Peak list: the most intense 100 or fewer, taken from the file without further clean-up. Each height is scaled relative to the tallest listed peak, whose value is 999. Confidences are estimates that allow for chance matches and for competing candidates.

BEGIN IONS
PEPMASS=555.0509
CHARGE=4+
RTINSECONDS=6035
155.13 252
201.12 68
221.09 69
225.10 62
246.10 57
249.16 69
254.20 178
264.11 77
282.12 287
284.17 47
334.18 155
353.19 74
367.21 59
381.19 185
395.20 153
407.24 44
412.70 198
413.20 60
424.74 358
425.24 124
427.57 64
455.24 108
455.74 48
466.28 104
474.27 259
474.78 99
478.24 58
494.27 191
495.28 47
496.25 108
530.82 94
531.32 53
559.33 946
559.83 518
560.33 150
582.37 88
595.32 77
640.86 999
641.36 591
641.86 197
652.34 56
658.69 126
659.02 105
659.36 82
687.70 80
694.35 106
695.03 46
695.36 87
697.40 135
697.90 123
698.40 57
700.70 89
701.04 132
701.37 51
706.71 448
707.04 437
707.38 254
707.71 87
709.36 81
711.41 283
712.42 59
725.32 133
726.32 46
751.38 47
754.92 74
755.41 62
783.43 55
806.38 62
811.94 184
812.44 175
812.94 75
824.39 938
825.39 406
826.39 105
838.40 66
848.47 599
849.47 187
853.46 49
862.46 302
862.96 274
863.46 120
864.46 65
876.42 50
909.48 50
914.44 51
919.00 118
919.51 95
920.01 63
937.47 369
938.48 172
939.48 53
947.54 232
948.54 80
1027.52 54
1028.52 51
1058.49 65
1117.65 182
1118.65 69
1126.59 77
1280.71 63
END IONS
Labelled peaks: y1 +K(+8.01) at 155.13, y2 +V at 254.20, y5 +NTL at 582.37, y6 +E at 711.41, y7 +H at 848.47, y7²⁺ at 424.74, y8 +V at 947.54, y8²⁺ at 474.27, y9²⁺ +L at 530.82, y10 +G at 1117.65, y10²⁺ at 559.33, y11 +Y at 1280.71, y11²⁺ at 640.86, y11³⁺ at 427.57, y12²⁺ +L at 697.40, y13²⁺ +D at 754.92, y14²⁺ +G at 783.43, y15²⁺ +G at 811.94, y16²⁺ +T at 862.46, y17²⁺ +I at 919.00, y18³⁺ +H at 658.69, y19³⁺ +S at 687.70, y20³⁺ +G at 706.71, b4 at 381.19, b5 +I at 494.27, b6 +T at 595.32, b7 +G at 652.34, b8 +G at 709.36, b9 +D at 824.39, b9²⁺ at 412.70, b10 +L at 937.47, y16-H2O²⁺ at 853.46, b9-H2O at 806.38, a4 at 353.19, a5 at 466.28, a10 at 909.48, int(YG) at 221.09, int(SH) at 225.10, int(GSH-H2O) at 264.11, int(GSH) at 282.12, int(LYG) at 334.18, int(GSHI) at 395.20, int(GLVH) at 407.24, b9²⁺+i at 413.20, y7²⁺+i at 425.24, y8²⁺+i at 474.78, b5+i at 495.28, y9²⁺+i at 531.32, y10²⁺+i at 559.83, y10²⁺+2i at 560.33, y11²⁺+i at 641.36, y11²⁺+2i at 641.86, y18³⁺+i at 659.02, y18³⁺+2i at 659.36, y12²⁺+i at 697.90, y12²⁺+2i at 698.40, y20³⁺+i at 707.04, y20³⁺+2i at 707.38, y20³⁺+3i at 707.71, y6+i at 712.42, y13²⁺+i at 755.41, y15²⁺+i at 812.44, y15²⁺+2i at 812.94, b9+i at 825.39, b9+2i at 826.39, y7+i at 849.47, y16²⁺+i at 862.96, y16²⁺+2i at 863.46, y17²⁺+i at 919.51, y17²⁺+2i at 920.01, b10+i at 938.48, b10+2i at 939.48, y8+i at 948.54, y10+i at 1118.65
Proposed sequence: VGSHITGGDLYGLVHENTLVK(+8.01) (prob. 99%)
Mods: a heavy SILAC label on K21; Formula: C92[13C]6H157N25[15N]2O31; Monoisotopic mass: 2216.1681 Da; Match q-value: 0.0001; Taxon: Drosophila melanogaster; Stretches of unproven order: N17-L19

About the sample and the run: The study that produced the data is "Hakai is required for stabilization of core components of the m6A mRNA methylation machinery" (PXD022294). The sample material stems from Drosophila melanogaster. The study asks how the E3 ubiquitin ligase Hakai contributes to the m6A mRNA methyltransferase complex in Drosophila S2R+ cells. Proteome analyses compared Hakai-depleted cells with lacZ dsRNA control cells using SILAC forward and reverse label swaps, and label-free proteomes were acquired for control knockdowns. Conditions of this sample: strain: S2R+; material: cells; silac mix: Hakai knockdown (heavy) vs lacZ control knockdown (light), forward. Protease: trypsin. Acquired on Q Exactive Plus with HCD.